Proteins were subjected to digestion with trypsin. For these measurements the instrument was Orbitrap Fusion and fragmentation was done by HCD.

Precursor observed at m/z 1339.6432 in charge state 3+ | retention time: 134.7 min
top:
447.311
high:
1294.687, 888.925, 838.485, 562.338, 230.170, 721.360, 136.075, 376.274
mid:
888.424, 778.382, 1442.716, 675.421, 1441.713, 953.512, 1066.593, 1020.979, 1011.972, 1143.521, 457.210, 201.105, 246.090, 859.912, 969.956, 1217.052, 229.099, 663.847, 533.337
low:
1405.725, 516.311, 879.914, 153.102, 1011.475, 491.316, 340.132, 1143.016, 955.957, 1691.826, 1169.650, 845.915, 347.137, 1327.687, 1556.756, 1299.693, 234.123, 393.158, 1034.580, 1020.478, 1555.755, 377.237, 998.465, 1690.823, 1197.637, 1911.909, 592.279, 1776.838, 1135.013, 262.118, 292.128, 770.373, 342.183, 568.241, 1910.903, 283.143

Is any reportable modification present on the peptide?
Yes, the peptide is modified: a TMT 6/10/11-plex tag on the N-terminus and a TMT 6/10/11-plex tag on K29.

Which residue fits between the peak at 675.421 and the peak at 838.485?
The gap comes to 163.064. The residue that fits is tyrosine (Y), residue mass 163.063.

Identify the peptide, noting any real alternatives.
(+229.16)-FRPTTTTYEDNYGYTMNFYQPMLDYLDAK(+229.16) [99%]

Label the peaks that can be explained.
136.08 [imm Y] | 201.11 [int. PM-CO] | 229.10 [int. PM] | 230.17 [whole tag] | 234.12 [int. NF-CO] | 246.09 [int. MN] | 262.12 [int. NF] | 292.13 [int. YQ] | 342.18 [int. PML] | 347.14 [int. TMN] | 376.27 [y1+] | 377.24 [b1+] | 393.16 [int. MNF] | 447.31 [y2+] | 457.21 [int. PMLD] | 516.31 [b2-NH3+] | 533.34 [b2+] | 562.34 [y3+] | 663.85 [b9++] | 675.42 [y4+] | 721.36 [b10++] | 778.38 [b11++] | 838.49 [y5+] | 859.91 [b12++] | 879.91 [b13-NH3++] | 888.42 [b13++] | 888.93 [b13++ M+1] | 953.51 [y6+] | 969.96 [b14++] | 1011.48 [b15-H2O++] | 1011.97 [b15-NH3++] | 1020.48 [b15++] | 1034.58 [b7+] | 1066.59 [y7+] | 1143.02 [b17++] | 1143.52 [b17++ M+1] | 1169.65 [a8+] | 1197.64 [b8+] | 1294.69 [y9+] | 1405.73 [y10-NH3+] | 1441.71 [b10+] | 1442.72 [b10+ M+1] | 1555.76 [b11+] | 1556.76 [b11+ M+1]

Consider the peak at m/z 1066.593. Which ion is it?
m/z 1066.593 is identified as y7+, representing the last 7 residues (LDYLDAK), charge 1+.

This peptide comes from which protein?
Paramyosin, short form (Prm, P35416), residues 12 to 40.

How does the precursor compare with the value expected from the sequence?
+0.6 ppm, based on a calculated m/z of 1339.6424.